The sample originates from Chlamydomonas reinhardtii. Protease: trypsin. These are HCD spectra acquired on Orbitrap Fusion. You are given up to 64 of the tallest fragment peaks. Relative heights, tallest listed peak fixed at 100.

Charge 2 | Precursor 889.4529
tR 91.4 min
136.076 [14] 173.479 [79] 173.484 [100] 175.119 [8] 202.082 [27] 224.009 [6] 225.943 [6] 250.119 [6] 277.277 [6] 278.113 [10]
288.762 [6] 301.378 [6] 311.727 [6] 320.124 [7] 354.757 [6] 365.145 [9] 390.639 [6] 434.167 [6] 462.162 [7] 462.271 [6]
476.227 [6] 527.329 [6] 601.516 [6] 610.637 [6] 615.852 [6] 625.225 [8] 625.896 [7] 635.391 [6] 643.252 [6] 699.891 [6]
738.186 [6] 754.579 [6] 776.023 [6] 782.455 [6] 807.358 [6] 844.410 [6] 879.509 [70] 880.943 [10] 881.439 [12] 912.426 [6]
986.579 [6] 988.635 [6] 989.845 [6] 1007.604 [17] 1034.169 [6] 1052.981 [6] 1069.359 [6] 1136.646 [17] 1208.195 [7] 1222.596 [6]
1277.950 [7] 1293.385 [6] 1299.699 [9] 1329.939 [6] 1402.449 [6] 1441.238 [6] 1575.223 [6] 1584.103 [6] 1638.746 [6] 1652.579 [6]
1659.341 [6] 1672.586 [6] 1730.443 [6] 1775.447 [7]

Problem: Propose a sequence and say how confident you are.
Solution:
1) SNYNYEKPFLYLAR (99%)

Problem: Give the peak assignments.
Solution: 175.119 (y1); 635.391 (y5); 782.455 (y6); 879.509 (y7); 1007.604 (y8); 1136.646 (y9); 1299.699 (y10); 202.082 (b2); 365.145 (b3); 462.162 (b4-NH3); 625.225 (b5-NH3); 880.943 (precursor-NH3++); 136.076 (imm. Y); 881.439 (precursor-NH3++ isotope)

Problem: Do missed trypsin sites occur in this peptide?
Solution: Missed sites: 0.

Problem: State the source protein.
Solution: GTP-binding nuclear protein (CHLRE_03g191050v5, A8IRX5), residues 157 to 170.

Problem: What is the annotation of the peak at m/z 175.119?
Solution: m/z 175.119 = y1; the last residue (R), charge 1+.

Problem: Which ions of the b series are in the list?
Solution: b2 and b3.